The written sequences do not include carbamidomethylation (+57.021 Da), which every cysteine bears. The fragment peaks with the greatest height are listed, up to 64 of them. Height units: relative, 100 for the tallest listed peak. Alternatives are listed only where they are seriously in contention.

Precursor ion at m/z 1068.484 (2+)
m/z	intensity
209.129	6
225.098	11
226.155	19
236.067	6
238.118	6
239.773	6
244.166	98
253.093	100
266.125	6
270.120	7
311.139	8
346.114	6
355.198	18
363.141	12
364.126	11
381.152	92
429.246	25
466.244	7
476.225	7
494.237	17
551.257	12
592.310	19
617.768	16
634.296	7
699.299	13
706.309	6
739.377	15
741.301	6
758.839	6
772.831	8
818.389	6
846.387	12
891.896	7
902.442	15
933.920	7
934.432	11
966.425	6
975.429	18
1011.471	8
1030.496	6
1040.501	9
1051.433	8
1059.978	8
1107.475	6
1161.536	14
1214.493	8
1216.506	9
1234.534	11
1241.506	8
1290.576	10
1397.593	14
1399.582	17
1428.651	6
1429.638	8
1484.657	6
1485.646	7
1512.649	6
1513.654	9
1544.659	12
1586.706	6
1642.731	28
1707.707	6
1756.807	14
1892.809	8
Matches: {"DHQIGTGHEMQYFYGQPK": 0.99}
Elemental formula: C95H134N26O29S; Bonds covered: 13 of 17; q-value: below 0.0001; Species: Flavobacterium johnsoniae; Measured neutral mass: 2134.953 Da
Interpreted peaks:
| m/z | ion |
|---|---|
| 225.10 | a2 |
| 226.16 | y2-H2O |
| 244.17 | y2 |
| 253.09 | b2 |
| 266.13 | int(HQ) |
| 311.14 | int(YF) |
| 355.20 | y3-NH3 |
| 363.14 | b3-H2O |
| 364.13 | b3-NH3 |
| 381.15 | b3 |
| 429.25 | y4 |
| 466.24 | a4 |
| 476.23 | b4-H2O |
| 494.24 | b4 |
| 551.26 | b5 |
| 592.31 | y5 |
| 617.77 | b11 2+ |
| 634.30 | b6-H2O |
| 699.30 | b12 2+ |
| 739.38 | y6 |
| 772.83 | b13 2+ |
| 818.39 | a8 |
| 846.39 | b8 |
| 902.44 | y7 |
| 933.92 | y16-NH3 2+ |
| 975.43 | b9 |
| 1030.50 | y8 |
| 1059.98 | parent-NH3 2+ |
| 1161.54 | y9 |
| 1216.51 | b11-H2O |
| 1234.53 | b11 |
| 1290.58 | y10 |
| 1397.59 | b12 |
| 1484.66 | y12 |
| 1544.66 | b13 |
| 1642.73 | y14 |
| 1892.81 | b16 |

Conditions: Source organism: Flavobacterium johnsoniae UW101. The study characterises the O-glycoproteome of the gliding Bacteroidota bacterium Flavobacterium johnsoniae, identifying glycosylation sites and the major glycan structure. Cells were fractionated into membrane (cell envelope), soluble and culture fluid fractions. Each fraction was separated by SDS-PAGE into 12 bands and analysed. Conditions of this sample: strain: UW101; extract: SDS-PAGE gel bands, trypsin digest. Proteins were subjected to digestion with trypsin. Which instrument? Orbitrap Fusion Lumos.